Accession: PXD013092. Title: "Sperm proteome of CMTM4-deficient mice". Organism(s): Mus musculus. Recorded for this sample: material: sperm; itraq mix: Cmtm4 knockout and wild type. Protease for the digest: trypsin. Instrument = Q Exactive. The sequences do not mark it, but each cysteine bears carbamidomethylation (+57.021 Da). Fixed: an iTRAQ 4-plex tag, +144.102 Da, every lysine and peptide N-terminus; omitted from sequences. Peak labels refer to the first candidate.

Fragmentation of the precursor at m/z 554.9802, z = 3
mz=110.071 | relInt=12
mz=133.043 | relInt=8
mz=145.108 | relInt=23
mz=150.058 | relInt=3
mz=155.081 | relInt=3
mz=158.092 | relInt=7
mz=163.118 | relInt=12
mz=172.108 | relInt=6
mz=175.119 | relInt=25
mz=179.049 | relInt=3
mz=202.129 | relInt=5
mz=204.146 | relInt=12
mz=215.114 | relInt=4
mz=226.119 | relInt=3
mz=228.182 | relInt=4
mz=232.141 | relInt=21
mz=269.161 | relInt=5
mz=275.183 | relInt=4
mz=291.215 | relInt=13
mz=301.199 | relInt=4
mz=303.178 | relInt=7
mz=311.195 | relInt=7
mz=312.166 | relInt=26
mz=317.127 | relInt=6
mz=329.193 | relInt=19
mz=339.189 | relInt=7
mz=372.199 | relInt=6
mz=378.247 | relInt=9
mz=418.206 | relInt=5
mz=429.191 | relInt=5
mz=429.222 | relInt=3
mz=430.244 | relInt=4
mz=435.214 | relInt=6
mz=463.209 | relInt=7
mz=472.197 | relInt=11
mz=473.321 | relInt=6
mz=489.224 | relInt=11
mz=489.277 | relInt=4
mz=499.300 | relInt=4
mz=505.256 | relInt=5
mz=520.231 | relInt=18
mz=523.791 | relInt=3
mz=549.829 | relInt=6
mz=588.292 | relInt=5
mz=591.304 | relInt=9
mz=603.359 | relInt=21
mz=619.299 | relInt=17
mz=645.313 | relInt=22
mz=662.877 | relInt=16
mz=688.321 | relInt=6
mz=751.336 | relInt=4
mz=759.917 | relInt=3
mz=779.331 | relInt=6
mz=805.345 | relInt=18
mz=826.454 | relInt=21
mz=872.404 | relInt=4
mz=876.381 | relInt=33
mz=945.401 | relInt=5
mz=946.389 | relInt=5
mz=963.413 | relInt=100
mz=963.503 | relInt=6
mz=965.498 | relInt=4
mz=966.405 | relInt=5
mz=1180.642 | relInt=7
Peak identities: y1 (175.12); tag ion (145.11); y7 (826.45); y10++ (662.88); imm(H) (110.07); y2 (303.18); a2 (311.20); y1-NH3 (158.09); b2 (339.19); y8++ (549.83); b1 (202.13)
Shortlist:
* GHPEKPQANLQR (high, 99%)
Modified residues: only the fixed ones | Calculated mass: 1661.9205 Da | Precursor mass error: -1.1 ppm | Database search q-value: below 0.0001 | Species: Mus musculus | Residues whose order the peaks leave open: P3-E4, P6-L10